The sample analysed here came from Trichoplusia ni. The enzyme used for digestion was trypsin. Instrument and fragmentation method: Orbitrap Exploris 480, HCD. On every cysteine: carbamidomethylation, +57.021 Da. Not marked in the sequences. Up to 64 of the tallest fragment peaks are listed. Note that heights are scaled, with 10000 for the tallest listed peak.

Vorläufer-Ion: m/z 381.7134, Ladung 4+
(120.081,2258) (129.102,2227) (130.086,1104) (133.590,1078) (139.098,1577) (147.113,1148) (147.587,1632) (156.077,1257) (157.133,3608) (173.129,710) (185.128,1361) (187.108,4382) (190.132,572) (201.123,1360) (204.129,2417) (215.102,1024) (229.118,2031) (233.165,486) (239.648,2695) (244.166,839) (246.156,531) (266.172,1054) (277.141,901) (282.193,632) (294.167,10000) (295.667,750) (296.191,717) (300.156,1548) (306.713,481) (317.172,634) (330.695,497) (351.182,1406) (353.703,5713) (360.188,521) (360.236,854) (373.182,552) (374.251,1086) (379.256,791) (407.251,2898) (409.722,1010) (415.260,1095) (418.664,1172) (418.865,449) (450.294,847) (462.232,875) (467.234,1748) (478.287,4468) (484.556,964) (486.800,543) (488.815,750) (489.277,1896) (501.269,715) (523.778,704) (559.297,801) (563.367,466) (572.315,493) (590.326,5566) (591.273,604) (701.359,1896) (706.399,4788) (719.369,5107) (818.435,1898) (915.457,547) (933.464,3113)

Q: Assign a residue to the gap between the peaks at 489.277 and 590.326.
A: The residue mass of threonine (T) is 101.048, which matches the gap of 101.049.

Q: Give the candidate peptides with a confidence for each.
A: RHIAIDVETDRAK (confidence 99%)

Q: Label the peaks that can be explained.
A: y1-18 129.102, y1-17 130.086, y1 147.113, b2^2+ 147.587, int. IA-28 157.133, int. IA 185.128, int. DV-28 187.108, y2-17 201.123, b3^2+ 204.129, int. DV 215.102, int. ID 229.118, b4^2+ 239.648, a2 266.172, b2-17 277.141, b2 294.167, y5^2+ 295.667, b5^2+ 296.191, int. AID 300.156, y6-18^2+ 351.182, b6^2+ 353.703, y6^2+ 360.188, int. TDR 373.182, y3 374.251, a3 379.256, b3 407.251, y7^2+ 409.722, a4 450.294, y8^2+ 467.234, b4 478.287, y4 489.277, y9^2+ 523.778, y10^2+ 559.297, y5-18 572.315, y5 590.326, y6-18 701.359, b6 706.399, y6 719.369, y7 818.435, y8-18 915.457, y8 933.464

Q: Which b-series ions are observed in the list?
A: b2, b3, b4, b5 and b6.